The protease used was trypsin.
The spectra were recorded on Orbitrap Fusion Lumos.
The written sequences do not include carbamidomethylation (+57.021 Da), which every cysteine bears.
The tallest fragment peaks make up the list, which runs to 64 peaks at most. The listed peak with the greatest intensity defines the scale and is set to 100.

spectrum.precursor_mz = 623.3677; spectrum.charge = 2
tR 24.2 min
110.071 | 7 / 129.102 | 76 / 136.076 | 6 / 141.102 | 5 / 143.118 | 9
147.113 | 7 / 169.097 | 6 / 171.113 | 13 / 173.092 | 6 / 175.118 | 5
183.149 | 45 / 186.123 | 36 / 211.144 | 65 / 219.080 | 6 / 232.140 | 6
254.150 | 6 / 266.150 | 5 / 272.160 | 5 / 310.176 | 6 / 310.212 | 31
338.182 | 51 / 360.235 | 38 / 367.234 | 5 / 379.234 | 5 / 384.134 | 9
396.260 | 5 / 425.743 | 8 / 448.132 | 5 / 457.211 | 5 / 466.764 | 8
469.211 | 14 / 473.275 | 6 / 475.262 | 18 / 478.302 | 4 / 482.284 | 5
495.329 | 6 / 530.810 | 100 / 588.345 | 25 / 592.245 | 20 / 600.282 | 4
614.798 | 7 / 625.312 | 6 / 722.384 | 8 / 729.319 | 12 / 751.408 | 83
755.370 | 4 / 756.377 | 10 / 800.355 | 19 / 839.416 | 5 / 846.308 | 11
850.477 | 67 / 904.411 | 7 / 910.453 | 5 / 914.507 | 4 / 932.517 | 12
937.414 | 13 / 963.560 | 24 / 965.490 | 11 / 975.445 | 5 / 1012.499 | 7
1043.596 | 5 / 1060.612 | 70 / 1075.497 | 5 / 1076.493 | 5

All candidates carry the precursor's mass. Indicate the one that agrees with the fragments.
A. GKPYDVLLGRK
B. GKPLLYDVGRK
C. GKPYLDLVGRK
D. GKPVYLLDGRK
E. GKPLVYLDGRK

Candidate E: GKPLVYLDGRK. Count of matched b and y ions: 7 for A, 10 for B, 7 for C, 9 for D and 14 for E.

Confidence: high, 99%
Peak identities:
  129.10 y1-H2O
  136.08 imm(Y)
  147.11 y1
  169.10 b2-NH3
  183.15 internal-PL-CO
  186.12 b2
  211.14 internal-PL
  266.15 b3-NH3
  310.21 internal-PLV
  360.24 y3
  379.23 b4-NH3
  396.26 b4
  425.74 y7^2
  473.28 y8-H2O^2
  475.26 y4
  478.30 b5-NH3
  482.28 y8^2
  495.33 b5
  530.81 y9^2
  588.35 y5
  751.41 y6
  850.48 y7
  963.56 y8
  1043.60 y9-NH3
  1060.61 y9